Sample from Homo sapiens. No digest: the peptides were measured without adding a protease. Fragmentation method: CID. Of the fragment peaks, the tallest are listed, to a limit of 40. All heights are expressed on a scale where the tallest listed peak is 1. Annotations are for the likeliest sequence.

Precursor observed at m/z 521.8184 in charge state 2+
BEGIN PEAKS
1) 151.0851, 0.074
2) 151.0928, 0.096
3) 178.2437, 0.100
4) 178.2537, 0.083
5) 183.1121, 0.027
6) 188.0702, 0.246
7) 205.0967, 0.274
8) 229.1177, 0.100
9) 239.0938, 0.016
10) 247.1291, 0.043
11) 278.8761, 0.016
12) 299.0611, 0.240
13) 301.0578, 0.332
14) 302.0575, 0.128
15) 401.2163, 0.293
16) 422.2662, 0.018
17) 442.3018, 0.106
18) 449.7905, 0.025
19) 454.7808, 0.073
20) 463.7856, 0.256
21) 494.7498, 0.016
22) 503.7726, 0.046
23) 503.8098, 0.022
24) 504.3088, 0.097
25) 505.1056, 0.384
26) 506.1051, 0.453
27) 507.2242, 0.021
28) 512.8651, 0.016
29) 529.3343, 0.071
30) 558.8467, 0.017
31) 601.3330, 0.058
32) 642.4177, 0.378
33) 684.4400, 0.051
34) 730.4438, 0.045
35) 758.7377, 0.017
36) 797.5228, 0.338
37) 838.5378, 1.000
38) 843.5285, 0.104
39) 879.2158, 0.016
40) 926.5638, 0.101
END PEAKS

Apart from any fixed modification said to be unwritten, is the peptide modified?
Nope.

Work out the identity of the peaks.
205.0967 is y1; 401.2163 is y3; 601.3330 is y5; 442.3018 is b4; 529.3343 is b5; 642.4177 is b6; 838.5378 is b8

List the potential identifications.
KSLLSLPVW, probability 99%
Probably co-isolated: SLITRLLEV [z=2] - 247.1291 is y2; 684.4400 is b6; 730.4438 is y6; 797.5228 is b7; 843.5285 is y7; 926.5638 is b8